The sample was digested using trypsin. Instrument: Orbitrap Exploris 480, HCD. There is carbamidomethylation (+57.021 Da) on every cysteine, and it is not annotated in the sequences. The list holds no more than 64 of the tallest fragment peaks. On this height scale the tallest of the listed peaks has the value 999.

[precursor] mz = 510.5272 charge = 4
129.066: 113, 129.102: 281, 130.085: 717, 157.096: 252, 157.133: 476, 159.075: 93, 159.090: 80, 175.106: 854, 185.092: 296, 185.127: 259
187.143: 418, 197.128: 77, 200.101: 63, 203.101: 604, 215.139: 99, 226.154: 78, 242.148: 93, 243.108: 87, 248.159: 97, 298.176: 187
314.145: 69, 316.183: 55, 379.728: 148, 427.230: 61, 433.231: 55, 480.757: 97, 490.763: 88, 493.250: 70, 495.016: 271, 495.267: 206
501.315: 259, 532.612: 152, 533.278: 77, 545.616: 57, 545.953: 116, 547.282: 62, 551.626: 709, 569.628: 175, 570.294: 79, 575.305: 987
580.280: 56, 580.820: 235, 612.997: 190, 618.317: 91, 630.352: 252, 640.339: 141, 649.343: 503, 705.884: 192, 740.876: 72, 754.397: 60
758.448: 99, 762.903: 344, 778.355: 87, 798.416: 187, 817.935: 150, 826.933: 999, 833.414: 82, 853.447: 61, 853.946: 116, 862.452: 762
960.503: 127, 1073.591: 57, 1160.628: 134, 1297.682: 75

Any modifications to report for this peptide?
No modification to report.

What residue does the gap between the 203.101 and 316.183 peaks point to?
Delta = 113.082; match: leucine or isoleucine (L/I) (residue mass 113.084).

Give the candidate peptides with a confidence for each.
TTLAGANIHSISDKETRPK
Posterior probability: 0.99

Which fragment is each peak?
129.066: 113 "int(AG)", 129.102: 281 "y1-H2O", 130.085: 717 "y1-NH3", 157.096: 252 "n/a", 157.133: 476 "int(LA-CO)", 159.075: 93 "n/a", 159.090: 80 "n/a", 175.106: 854 "a2", 185.092: 296 "b2-H2O", 185.127: 259 "int(LA)"
187.143: 418 "int(TL-CO)", 197.128: 77 "int(TL-H2O)", 200.101: 63 "int(AGA)", 203.101: 604 "b2", 215.139: 99 "int(TL)", 226.154: 78 "y2-H2O", 242.148: 93 "int(LAG)", 243.108: 87 "int(GAN)", 248.159: 97 "n/a", 298.176: 187 "b3-H2O"
314.145: 69 "int(AGAN)", 316.183: 55 "b3", 379.728: 148 "y6²⁺", 427.230: 61 "n/a", 433.231: 55 "y11³⁺", 480.757: 97 "y8²⁺", 490.763: 88 "n/a", 493.250: 70 "n/a", 495.016: 271 "n/a", 495.267: 206 "n/a"
501.315: 259 "y4", 532.612: 152 "y14³⁺", 533.278: 77 "n/a", 545.616: 57 "n/a", 545.953: 116 "n/a", 547.282: 62 "b16³⁺", 551.626: 709 "y15³⁺", 569.628: 175 "n/a", 570.294: 79 "n/a", 575.305: 987 "y16³⁺"
580.280: 56 "n/a", 580.820: 235 "y10²⁺", 612.997: 190 "y17³⁺", 618.317: 91 "n/a", 630.352: 252 "y5", 640.339: 141 "y11-H2O²⁺", 649.343: 503 "y11²⁺", 705.884: 192 "y12²⁺", 740.876: 72 "n/a", 754.397: 60 "y13-NH3²⁺"
758.448: 99 "y6", 762.903: 344 "y13²⁺", 778.355: 87 "n/a", 798.416: 187 "y14²⁺", 817.935: 150 "y15-H2O²⁺", 826.933: 999 "y15²⁺", 833.414: 82 "n/a", 853.447: 61 "y16-H2O²⁺", 853.946: 116 "y16-NH3²⁺", 862.452: 762 "y16²⁺"
960.503: 127 "y8", 1073.591: 57 "y9", 1160.628: 134 "y10", 1297.682: 75 "y11"

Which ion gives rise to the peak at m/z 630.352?
Peak at m/z 630.352, assigned y5: the last 5 residues (ETRPK), charge 1+.